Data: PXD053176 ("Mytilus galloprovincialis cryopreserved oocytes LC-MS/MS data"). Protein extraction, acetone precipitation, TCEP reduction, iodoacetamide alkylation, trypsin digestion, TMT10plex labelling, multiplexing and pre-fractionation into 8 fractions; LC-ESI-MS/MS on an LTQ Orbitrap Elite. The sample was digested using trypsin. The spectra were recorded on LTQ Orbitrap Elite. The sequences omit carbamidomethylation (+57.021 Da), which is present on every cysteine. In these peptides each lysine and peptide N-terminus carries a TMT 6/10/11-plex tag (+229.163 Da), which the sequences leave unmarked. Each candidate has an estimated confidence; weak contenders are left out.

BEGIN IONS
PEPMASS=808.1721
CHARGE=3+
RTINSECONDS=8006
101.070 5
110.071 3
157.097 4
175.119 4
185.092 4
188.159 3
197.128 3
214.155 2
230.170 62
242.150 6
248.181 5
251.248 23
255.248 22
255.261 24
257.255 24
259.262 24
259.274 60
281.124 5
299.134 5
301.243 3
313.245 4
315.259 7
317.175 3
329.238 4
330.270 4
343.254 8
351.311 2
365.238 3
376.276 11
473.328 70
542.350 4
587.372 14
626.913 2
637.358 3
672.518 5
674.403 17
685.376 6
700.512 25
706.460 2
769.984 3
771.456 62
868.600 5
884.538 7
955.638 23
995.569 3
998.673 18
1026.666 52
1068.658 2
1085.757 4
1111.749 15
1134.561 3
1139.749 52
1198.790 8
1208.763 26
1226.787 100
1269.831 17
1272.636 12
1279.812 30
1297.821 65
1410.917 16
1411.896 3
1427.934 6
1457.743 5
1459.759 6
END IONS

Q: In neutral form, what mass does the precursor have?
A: A neutral mass of 2421.494 Da follows from (m/z − 1.00728) × 3.

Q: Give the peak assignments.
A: y1 (376.276), y2 (473.328), y3 (587.372), y4 (674.403), y5 (771.456), y6 (884.538), b1 (343.254), b2 (700.512), b4 (868.600), b5 (955.638), b6 (1026.666), b7 (1139.749), b8 (1226.787), b9 (1297.821), b10 (1410.917), b11(2+) (769.984), y7-NH3 (995.569), b8-H2O (1208.763), b9-H2O (1279.812), a1 (315.259), a2 (672.518), a6 (998.673), a8 (1198.790), a9 (1269.831), PS-CO internal (157.097), PS internal (185.092), LQ-CO internal (214.155), LQ internal (242.150), PSN-H2O internal (281.124), PSN internal (299.134), imm Q (101.070), intact tag (230.170)

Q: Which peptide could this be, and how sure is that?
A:
  LKPASALSALQLPSNPK (confidence 99%)